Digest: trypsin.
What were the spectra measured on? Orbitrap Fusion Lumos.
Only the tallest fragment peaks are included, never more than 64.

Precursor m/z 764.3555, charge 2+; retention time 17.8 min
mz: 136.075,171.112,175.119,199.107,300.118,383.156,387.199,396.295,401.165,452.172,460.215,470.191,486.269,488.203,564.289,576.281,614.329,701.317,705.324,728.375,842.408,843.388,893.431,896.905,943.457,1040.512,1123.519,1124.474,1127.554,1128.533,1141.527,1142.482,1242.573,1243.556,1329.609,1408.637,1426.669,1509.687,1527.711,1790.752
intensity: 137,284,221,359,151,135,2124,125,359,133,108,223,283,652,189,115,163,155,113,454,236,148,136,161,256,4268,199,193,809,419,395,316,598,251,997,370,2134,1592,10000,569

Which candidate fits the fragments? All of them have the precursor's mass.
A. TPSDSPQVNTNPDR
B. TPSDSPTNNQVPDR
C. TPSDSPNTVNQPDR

Answer: B

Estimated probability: 0.99
Ions assigned:
a2+ 171.112
y1+ 175.119
b2+ 199.107
int(PSD) 300.118
b4-H2O+ 383.156
y3+ 387.199
b4+ 401.165
b5-H2O+ 470.191
y4+ 486.269
b5+ 488.203
y5+ 614.329
y13-NH3++ 705.324
y6+ 728.375
y7+ 842.408
y8+ 943.457
y9+ 1040.512
b11-H2O+ 1123.519
b11-NH3+ 1124.474
y10+ 1127.554
b11+ 1141.527
y11+ 1242.573
y12+ 1329.609
y13-H2O+ 1408.637
y13+ 1426.669
prec+ 1527.711